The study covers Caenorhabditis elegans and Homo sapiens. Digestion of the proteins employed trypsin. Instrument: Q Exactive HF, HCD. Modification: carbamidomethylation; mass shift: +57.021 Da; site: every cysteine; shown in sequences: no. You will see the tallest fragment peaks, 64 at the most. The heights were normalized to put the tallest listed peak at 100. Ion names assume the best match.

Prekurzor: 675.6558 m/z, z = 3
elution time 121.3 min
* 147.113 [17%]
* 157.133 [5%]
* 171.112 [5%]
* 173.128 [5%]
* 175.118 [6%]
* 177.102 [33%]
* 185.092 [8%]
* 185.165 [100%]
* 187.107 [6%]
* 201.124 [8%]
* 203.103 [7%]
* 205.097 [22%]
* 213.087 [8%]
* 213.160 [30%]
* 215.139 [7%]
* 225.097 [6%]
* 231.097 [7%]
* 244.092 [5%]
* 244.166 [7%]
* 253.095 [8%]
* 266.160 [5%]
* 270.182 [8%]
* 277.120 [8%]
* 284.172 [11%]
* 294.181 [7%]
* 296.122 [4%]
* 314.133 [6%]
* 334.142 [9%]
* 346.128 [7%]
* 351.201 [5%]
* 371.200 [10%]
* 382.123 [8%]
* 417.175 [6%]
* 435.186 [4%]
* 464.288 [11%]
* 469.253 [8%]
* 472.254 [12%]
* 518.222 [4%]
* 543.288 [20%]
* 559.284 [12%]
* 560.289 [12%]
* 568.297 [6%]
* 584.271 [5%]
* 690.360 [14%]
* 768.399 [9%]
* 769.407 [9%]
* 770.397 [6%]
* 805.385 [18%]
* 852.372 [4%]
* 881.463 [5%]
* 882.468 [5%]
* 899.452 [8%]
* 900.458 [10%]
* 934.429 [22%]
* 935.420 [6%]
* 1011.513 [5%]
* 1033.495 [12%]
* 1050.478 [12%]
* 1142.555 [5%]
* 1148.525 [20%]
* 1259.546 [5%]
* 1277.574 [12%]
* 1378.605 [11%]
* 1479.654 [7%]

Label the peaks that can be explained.
147.113 → y1
171.112 → int. IG
177.102 → y3-H2O++
185.092 → int. TT-H2O
185.165 → a2
203.103 → int. TT
205.097 → int. GF
213.087 → int. ET-H2O
213.160 → b2
225.097 → int. SH
231.097 → int. ET
266.160 → y2-H2O
270.182 → b3
277.120 → int. FE
284.172 → y2
334.142 → int. GFE
346.128 → int. TED
371.200 → y3
435.186 → int. GFET
472.254 → y4
543.288 → y5
690.360 → y6
805.385 → y7
934.429 → y8
1033.495 → y9
1148.525 → y10
1259.546 → y11-H2O
1277.574 → y11
1378.605 → y12
1479.654 → y13

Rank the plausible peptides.
VIGFETTEDVEDFATSHK (prob. 99%)